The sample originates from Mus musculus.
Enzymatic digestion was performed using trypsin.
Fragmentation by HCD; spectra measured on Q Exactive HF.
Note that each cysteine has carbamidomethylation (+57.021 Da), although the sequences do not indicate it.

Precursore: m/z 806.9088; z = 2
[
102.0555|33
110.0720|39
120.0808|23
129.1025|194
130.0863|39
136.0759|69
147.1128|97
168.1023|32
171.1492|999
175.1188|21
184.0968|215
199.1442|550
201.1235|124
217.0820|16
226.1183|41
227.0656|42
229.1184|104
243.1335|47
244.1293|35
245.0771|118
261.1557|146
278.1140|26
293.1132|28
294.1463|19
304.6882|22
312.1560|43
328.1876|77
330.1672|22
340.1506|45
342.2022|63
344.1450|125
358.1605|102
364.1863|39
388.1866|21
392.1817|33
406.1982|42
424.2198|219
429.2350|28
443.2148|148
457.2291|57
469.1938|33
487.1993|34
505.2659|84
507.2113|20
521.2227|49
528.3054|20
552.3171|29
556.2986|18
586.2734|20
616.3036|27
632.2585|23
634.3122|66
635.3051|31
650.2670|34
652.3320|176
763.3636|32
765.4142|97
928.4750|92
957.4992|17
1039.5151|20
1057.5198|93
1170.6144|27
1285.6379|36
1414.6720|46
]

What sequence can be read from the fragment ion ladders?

Precursor m/z 806.9088 at 2+ works out to 1611.803 Da neutral mass.

y series, read from the C-terminus, starting from water plus a proton (19.018):
y1 147.1128: +128.0950 = K
y2 261.1557: +114.0429 = N
y3 424.2198: +163.0641 = Y
y? 652.3320: +228.1122 = tentatively D + L/I, or E + V, or M + P, order unknown
y? 765.4142: +113.0822 = L/I
y? 928.4750: +163.0608 = Y
y? 1057.5198: +129.0448 = E
y? 1170.6144: +113.0946 = L/I
y? 1285.6379: +115.0235 = D
y? 1414.6720: +129.0341 = E
Last y -> MH+ (whole peptide): 198.14 = tentatively V + V

b series, read from the N-terminus, beginning at a proton (1.007):
b2 199.1442: +198.1369 = tentatively V + V
b3 328.1876: +129.0434 = E
b4 443.2148: +115.0272 = D
b5 556.2986: +113.0838 = L/I

Together the steps give [198.1369 Da]EDLEYL[228.1122 Da]YNK, with each open stretch written as its mass. L stands for leucine or isoleucine, which have the same mass.

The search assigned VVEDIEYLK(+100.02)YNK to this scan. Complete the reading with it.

Gap 198.1369 -> VV (198.137)
Gap 228.1122 -> K(+100.02) (228.111)
Total: 1611.803 Da calculated, 1611.803 Da from the precursor.

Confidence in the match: 99%
Peak annotations: 147.1128 [y1]; 261.1557 [y2]; 424.2198 [y3]; 652.3320 [y4]; 765.4142 [y5]; 928.4750 [y6]; 1057.5198 [y7]; 1170.6144 [y8]; 1285.6379 [y9]; 1414.6720 [y10]; 199.1442 [b2]; 328.1876 [b3]; 443.2148 [b4]; 556.2986 [b5]; 129.1025 [y1-H2O]; 130.0863 [y1-NH3]; 244.1293 [y2-NH3]; 635.3051 [y4-NH3]; 1039.5151 [y7-H2O]; 634.3122 [y9-H2O 2+]; 171.1492 [a2]; 528.3054 [a5]; 201.1235 [internal VE-CO]; 217.0820 [internal ED-CO]; 227.0656 [internal ED-H2O]; 229.1184 [internal VE]; 243.1335 [internal IE]; 245.0771 [internal ED]; 278.1140 [internal YN]; 293.1132 [internal EY]; 340.1506 [internal EDI-H2O]; 342.2022 [internal LK(+100.02)]; 344.1450 [internal VED]; 358.1605 [internal EDI]; 364.1863 [internal K(+100.02)Y-CO]; 388.1866 [internal IEY-H2O]; 392.1817 [internal K(+100.02)Y]; 406.1982 [internal IEY]; 457.2291 [internal VEDI]; 505.2659 [internal YLK(+100.02)]; 521.2227 [internal DIEY]; 102.0555 [imm E]; 136.0759 [imm Y]